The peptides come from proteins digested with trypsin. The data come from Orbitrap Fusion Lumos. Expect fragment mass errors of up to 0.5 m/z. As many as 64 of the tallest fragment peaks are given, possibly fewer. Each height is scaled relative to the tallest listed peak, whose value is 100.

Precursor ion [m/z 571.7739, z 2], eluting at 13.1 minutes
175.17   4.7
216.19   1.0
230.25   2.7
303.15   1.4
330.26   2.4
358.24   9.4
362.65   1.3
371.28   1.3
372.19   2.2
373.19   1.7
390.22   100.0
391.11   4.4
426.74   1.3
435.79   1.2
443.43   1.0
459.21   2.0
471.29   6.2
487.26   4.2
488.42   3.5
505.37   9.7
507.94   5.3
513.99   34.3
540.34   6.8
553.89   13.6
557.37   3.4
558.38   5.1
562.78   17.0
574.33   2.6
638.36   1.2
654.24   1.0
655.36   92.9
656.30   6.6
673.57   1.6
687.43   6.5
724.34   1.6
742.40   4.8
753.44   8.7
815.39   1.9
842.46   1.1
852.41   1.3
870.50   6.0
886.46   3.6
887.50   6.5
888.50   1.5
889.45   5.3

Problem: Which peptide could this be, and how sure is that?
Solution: (tmt)-QLS(ph)DSQR - 0.95

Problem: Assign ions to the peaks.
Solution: y1 = 175.17, y3 = 390.22, y4 = 505.37, b1 = 358.24, b2 = 471.29, b4 = 753.44, y3-H2O = 372.19, y4-H2O = 487.26, y5-H3PO4 = 574.33, y6-H3PO4 = 687.43, b3-H3PO4 = 540.34, b4-H3PO4 = 655.36, b5-H3PO4 = 742.40, b6-H3PO4 = 870.50, a1 = 330.26, prec-H2O 2+ = 562.78, y3 iso1 = 391.11, b4-H3PO4 iso1 = 656.30

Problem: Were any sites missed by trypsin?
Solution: It has none.